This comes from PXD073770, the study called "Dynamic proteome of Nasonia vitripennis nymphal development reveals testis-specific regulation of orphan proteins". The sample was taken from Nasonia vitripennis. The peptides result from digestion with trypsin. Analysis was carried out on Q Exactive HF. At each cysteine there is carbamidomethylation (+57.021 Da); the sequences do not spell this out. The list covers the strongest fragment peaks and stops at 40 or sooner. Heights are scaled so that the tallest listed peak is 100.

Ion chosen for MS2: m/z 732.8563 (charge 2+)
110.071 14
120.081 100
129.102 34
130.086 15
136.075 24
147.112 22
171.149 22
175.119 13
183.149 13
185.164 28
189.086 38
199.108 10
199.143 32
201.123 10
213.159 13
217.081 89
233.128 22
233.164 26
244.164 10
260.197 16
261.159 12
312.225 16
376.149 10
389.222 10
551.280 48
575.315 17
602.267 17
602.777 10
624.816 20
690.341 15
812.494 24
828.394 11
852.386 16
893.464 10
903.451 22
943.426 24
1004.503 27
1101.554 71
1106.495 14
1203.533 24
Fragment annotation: y1 at 147.112, y2 at 260.197, y4 at 575.315, y5 at 690.341, y7 at 903.451, y8 at 1004.503, y9 at 1101.554, y9 2+ at 551.280, y10 2+ at 624.816, b2 at 217.081, y1-H2O at 129.102, y1-NH3 at 130.086, a2 at 189.086, internal PT at 199.108, imm F at 120.081
ID: SEFPTNVDWELK, confident
Molecular formula: C67H97N15O22
Calculated mass: 1463.6933 Da
Share of listed intensity explained: 56%
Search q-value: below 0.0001
Precursor neutral mass: 1463.698 Da
Residues whose order the peaks leave open: S1-E2, N6-V7, W9-E10